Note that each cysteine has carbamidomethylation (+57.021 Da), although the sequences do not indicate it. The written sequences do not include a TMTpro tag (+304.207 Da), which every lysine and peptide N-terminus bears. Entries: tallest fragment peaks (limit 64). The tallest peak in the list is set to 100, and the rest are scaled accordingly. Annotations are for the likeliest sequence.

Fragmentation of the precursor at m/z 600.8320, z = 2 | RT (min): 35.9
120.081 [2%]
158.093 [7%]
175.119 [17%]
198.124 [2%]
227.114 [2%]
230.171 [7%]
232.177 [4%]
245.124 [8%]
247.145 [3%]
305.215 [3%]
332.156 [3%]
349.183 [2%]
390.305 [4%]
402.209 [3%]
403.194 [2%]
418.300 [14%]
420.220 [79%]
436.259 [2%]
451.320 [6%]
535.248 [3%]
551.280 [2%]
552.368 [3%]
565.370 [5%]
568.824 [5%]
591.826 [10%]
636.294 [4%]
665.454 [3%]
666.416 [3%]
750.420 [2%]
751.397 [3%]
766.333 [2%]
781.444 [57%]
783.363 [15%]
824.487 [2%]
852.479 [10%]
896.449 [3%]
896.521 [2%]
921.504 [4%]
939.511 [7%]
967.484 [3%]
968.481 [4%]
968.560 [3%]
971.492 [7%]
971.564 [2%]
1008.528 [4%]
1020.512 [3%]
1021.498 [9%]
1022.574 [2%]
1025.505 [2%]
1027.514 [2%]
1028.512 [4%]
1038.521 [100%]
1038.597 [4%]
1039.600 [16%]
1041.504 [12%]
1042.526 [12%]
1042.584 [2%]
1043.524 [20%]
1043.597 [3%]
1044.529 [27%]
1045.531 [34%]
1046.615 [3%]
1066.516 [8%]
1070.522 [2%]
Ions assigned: immonium F = 120.081; y1-NH3 = 158.093; y1 = 175.119; y2-NH3 = 245.124; tag ion = 305.215; y3-NH3 = 332.156; y3 = 349.183; a1 = 390.305; y4-H2O = 402.209; y4-NH3 = 403.194; b1 = 418.300; y4 = 420.220; y5 = 535.248; b2 = 565.370; precursor-H2O++ = 591.826; y6 = 636.294; b3 = 666.416; y7-NH3 = 766.333; b4 = 781.444; y7 = 783.363; a5 = 824.487; b5 = 852.479; b6-H2O = 921.504; b6 = 939.511; b7-H2O = 1008.528
Top candidate: IFTDASSR
Match confidence: possible
Alternatives: LFTDASSR (possible)

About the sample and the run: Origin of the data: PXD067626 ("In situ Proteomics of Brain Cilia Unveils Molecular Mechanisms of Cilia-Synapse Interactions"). The sample derives from Mus musculus. Sample conditions: extract: streptavidin-enriched biotinylated proteins; fraction: fraction 7. Digestion: trypsin. Precursor fragmentation: HCD.